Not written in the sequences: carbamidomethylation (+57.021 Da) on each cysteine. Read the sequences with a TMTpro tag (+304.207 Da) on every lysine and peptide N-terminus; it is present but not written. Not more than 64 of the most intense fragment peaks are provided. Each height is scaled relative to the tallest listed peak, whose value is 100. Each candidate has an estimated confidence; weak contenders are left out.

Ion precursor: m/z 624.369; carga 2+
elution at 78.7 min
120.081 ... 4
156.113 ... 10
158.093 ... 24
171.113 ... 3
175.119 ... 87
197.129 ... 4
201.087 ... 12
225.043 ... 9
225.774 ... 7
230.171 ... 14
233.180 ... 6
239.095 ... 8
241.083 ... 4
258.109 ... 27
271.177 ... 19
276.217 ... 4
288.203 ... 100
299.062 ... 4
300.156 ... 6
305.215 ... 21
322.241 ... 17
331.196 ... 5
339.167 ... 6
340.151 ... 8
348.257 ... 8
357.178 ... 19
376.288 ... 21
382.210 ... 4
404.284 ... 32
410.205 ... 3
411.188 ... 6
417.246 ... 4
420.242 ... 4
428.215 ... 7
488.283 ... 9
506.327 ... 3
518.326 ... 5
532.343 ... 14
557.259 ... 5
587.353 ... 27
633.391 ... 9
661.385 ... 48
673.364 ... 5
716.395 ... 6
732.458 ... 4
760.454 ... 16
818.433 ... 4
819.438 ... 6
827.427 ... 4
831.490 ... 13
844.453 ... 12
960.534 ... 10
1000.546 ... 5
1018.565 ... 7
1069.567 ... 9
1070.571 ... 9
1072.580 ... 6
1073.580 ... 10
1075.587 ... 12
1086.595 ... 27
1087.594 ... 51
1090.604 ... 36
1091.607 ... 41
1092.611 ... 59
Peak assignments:
y(1)	175.12
y(2)	288.20
y(3)	417.25
y(4)	488.28
y(5)	587.35
y(6)	716.40
y(7)	844.45
b(1)	404.28
b(2)	532.34
b(3)	661.39
b(4)	760.45
b(5)	831.49
b(6)	960.53
y(1)-17	158.09
y(2)-17	271.18
y(7)-17	827.43
a(1)	376.29
a(3)	633.39
a(4)	732.46
internal-VA	171.11
internal-AE	201.09
internal-QE	258.11
internal-EVA	300.16
internal-QEV-18	339.17
internal-QEV	357.18
internal-QEVA	428.22
cleaved tag	305.22
ID: VQEVAELR, 99%
Theoretical neutral mass: 1246.7206 Da; Measured neutral mass: 1246.723 Da

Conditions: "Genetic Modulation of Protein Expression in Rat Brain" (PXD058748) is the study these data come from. This sample is of Rattus norvegicus origin. Enzyme: trypsin. Peptides were fragmented with HCD and the spectra were recorded on Orbitrap Fusion.